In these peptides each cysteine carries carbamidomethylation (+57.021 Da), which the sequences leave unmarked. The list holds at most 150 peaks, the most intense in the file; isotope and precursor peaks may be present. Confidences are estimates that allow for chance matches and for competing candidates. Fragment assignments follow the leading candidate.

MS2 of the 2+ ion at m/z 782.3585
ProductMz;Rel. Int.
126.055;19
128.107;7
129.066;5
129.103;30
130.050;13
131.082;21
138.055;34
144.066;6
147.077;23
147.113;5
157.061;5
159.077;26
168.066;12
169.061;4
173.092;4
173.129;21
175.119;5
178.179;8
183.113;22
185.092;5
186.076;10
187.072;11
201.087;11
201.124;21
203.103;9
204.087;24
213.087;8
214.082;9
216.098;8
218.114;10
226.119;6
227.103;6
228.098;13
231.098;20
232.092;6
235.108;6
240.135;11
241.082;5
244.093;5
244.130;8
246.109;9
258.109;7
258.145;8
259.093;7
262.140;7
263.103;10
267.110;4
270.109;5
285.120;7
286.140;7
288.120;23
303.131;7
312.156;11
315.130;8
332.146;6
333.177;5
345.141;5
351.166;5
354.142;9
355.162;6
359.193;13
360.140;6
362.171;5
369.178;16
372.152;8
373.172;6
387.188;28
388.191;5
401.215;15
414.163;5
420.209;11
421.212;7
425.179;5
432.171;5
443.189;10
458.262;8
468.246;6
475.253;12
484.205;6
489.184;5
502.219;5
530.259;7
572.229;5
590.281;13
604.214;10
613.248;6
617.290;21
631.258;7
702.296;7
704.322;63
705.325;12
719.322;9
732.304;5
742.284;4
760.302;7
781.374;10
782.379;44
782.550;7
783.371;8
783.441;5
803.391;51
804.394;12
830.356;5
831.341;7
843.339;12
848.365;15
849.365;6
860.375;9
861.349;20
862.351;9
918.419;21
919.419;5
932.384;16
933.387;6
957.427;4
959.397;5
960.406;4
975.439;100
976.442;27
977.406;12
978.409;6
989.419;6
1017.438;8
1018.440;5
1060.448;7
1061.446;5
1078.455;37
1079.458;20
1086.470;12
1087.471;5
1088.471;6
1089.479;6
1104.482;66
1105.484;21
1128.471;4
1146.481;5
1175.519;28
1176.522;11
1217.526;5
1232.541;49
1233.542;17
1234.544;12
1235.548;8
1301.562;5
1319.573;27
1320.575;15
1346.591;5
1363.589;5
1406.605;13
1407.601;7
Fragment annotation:
- y1 +Q, 147.077
- y2 +A, 218.114
- y4 +KE, 475.253
- y5 +D, 590.281
- y6 +E, 719.322
- y7 +E, 848.365
- y8 +E, 977.406
- y9 +T, 1078.455
- y12 +EGV, 1363.589
- b2 +VT, 201.124
- b4 +EG, 387.188
- b12, 1346.591
- y1-H2O, 129.066
- y1-NH3, 130.050
- y2-NH3, 201.087
- y6-NH3, 702.296
- y7-H2O, 830.356
- y7-NH3, 831.341
- y8-H2O, 959.397
- y9-H2O, 1060.448
- y11-NH3, 1217.526
- b2-H2O, 183.113
- b3-H2O, 312.156
- b4-H2O, 369.178
- b5-H2O, 468.246
- a2, 173.129
- a4, 359.193
- int GVT-H2O, 240.135
- int GVT, 258.145
- int TEG-H2O, 270.109
- int EGV, 286.140
- int TEG, 288.120
- int EDK-H2O, 355.162
- int TEE, 360.140
- int EDK, 373.172
- int TEEE, 489.184
- int EEDK, 502.219
- b4 13C, 388.191
- y7 13C, 849.365
- y8-H2O 13C, 960.406
- y8 13C, 978.409
- y9-H2O 13C, 1061.446
- y9 13C, 1079.458
Sequence: VTEGVTEEEDKEAQ 99%
Calculated monoisotopic mass: 1562.6948 Da; Error: +4.9 ppm; Share of listed intensity explained: 26%; Backbone bonds with an ion: 10 of 13; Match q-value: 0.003; From protein: Neurofilament heavy polypeptide (Nefh, P19246); Position in protein: 464-477; Taxon: Mus musculus; Precursor neutral mass: 1562.702 Da; Stretches of unproven order: V1-T2, E3-G4, K11-E12

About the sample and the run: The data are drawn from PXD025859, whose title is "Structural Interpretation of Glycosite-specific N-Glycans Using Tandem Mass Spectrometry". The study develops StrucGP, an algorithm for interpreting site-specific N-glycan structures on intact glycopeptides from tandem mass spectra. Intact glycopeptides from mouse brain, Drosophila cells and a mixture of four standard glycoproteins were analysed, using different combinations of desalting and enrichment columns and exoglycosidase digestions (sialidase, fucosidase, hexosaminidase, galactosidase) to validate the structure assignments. Experimental condition: organism: Mus musculus; material: brain; treatment: sialidase. The proteins had been digested by trypsin. Fragmentation was carried out by HCD, with Orbitrap Fusion Lumos as the instrument.